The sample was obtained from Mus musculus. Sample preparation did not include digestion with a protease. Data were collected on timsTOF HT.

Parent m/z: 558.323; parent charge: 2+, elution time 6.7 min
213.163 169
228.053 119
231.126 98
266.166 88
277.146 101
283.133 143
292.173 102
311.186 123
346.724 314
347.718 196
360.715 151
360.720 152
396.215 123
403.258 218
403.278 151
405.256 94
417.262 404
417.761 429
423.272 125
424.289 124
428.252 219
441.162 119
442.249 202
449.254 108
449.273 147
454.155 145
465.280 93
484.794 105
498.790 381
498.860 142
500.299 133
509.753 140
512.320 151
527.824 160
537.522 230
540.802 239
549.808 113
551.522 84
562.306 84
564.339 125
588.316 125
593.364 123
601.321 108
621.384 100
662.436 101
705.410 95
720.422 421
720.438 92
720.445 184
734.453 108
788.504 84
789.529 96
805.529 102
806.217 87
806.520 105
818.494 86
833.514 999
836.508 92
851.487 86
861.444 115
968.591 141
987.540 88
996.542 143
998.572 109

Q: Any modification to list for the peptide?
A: The answer is no.

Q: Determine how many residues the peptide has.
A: 9 residues.

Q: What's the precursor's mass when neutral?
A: From (m/z − 1.00728) × 2 we get 1114.631 Da.

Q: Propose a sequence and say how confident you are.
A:
- KHRAQVIYT [0.99]

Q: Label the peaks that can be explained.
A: b2 266.166, y2 283.133, b5++ 311.186, b6++ 360.715, y3 396.215, b7++ 417.262, b7++ isotope 417.761, b8++ 498.790, prec-NH3++ 549.808, b6 720.422, b7 833.514, y8 987.540

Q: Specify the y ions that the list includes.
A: y2, y3 and y8.

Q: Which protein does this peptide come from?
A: Small ribosomal subunit protein eS25 (Rps25, P62852), residues 102 to 110.

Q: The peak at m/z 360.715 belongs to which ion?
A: You are looking at b6++ at m/z 360.715, which corresponds to the first 6 residues (KHRAQV), charge 2+.

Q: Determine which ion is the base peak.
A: The peak at m/z 833.514 is assigned to b7, which represents the first 7 residues (KHRAQVI), charge 1+.